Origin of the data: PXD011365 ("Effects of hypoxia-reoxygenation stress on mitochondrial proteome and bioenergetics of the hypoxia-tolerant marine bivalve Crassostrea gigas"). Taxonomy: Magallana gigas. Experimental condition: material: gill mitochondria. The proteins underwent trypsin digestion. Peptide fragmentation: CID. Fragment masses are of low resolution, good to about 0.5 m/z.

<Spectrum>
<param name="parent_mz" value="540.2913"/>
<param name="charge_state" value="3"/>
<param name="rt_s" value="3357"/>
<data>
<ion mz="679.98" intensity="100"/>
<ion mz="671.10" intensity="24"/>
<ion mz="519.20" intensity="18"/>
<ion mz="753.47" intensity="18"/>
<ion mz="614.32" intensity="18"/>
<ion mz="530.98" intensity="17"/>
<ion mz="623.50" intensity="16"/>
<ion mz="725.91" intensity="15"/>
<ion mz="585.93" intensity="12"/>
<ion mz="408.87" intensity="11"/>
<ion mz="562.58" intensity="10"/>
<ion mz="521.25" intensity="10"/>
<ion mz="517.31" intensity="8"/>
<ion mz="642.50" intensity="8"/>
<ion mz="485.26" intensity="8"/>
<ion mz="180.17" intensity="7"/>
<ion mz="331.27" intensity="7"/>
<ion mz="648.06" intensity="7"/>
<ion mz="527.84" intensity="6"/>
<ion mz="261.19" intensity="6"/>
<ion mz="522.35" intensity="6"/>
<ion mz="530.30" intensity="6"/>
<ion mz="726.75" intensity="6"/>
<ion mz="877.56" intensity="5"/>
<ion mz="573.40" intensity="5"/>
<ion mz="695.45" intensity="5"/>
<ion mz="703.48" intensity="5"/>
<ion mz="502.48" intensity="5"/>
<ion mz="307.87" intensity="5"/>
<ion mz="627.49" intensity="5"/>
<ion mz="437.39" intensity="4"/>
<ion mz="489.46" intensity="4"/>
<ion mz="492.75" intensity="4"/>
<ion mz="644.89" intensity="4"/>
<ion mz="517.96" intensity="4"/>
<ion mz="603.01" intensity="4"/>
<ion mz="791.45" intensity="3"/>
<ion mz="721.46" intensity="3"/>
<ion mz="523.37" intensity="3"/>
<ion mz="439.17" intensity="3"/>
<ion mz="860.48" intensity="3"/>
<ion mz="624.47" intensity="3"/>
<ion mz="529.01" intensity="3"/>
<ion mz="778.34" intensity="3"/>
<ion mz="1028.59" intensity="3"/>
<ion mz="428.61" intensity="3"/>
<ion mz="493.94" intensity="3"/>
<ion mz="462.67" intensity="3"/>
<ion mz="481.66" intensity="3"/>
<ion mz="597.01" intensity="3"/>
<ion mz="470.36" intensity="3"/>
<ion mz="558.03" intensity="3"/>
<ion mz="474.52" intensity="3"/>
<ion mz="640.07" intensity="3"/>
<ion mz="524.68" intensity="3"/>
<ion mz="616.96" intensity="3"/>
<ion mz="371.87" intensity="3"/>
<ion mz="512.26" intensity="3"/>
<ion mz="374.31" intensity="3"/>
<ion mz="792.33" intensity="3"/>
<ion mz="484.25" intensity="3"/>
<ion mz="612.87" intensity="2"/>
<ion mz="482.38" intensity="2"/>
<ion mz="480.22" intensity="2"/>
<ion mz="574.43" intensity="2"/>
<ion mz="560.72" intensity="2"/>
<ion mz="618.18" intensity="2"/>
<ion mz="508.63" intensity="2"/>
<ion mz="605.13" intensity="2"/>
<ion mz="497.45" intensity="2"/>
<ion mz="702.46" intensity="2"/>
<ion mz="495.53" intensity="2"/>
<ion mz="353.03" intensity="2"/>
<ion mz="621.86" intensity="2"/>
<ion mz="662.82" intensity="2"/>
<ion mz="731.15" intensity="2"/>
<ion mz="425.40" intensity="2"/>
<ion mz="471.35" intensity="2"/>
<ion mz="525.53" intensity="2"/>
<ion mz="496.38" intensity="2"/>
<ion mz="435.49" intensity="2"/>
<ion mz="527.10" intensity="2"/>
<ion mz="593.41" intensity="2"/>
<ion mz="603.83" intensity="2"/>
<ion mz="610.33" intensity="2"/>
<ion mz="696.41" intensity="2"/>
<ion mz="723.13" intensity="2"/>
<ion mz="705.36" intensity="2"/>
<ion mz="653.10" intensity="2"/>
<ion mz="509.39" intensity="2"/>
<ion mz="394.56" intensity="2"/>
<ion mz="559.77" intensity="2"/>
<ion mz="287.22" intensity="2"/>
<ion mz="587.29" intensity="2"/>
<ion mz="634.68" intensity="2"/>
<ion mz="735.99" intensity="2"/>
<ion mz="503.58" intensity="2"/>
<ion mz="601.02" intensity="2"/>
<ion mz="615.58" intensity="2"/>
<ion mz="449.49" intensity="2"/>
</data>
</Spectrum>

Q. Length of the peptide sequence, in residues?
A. A total of 14 residues.

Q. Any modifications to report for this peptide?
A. Yes. To report: oxidation on M2.

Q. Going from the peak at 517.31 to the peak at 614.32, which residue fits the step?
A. Gap of 97.01 observed, consistent with residue mass 97.05 for proline (P).

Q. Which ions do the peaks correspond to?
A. y3 331.27 | y5 517.31 | y6 614.32 | y11^2 623.50 | y12^2 679.98 | y13^2 753.47 | b2 261.19 | b3 374.31 | b4 521.25 | b7 877.56 | b11^2 644.89 | y12-18^2 671.10

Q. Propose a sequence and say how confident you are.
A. IM[Oxidation]LFNLEKPADGVR
How sure: almost certain